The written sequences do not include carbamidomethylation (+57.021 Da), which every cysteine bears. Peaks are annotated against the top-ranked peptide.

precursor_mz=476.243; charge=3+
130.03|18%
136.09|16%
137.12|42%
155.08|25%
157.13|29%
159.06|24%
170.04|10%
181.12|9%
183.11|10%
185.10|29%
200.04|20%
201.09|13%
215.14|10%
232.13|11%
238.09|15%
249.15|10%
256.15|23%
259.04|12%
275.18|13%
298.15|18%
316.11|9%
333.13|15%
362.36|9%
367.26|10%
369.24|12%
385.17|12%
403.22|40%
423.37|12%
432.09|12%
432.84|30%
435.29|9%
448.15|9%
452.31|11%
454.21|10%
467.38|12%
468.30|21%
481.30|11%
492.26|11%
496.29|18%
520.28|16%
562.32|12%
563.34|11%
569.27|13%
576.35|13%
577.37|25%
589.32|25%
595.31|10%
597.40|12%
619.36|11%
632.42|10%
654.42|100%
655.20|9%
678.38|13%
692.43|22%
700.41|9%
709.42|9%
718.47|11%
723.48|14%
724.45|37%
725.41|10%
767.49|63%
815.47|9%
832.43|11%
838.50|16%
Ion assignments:
  155.08 y1+
  256.15 y2+
  403.22 y3+
  589.32 y4+
  832.43 y6+
  367.26 b3+
  496.29 b4+
  298.15 b5++
  709.42 b6+
  137.12 y1-H2O+
  385.17 y3-H2O+
  654.42 y10-H2O++
  238.09 b2+ or y2-H2O+
  595.31 b5+ or y9++
  159.06 imm(W)
ID: TK(+8)EEVNEWFTK(+8)
Probability correct: 99%
Mods: a heavy SILAC label on K2 and a heavy SILAC label on K11; Theoretical neutral mass: 1425.7111 Da; Matched intensity: 34%; Cleavages seen: 8 of 10; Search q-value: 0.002; From protein: mRNA turnover protein 4 homolog (MRTO4, Q9UKD2); Position in protein: 108-118; Residues the ladder does not order: T1-E3

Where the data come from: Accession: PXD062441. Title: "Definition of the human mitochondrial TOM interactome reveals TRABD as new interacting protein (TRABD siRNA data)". Sample from Homo sapiens. Conditions of this sample: strain: HEK293 Flp-In T-REx; material: whole cell lysate; medium: SILAC DMEM high glucose with 10% dialyzed FBS; time: 72 h after siRNA transfection; silac mix: TRABD siRNA versus non-targeting siRNA. The digesting enzyme was trypsin. These are HCD spectra acquired on Orbitrap Ascend. The fragment scans are low resolution (about ±0.5 m/z).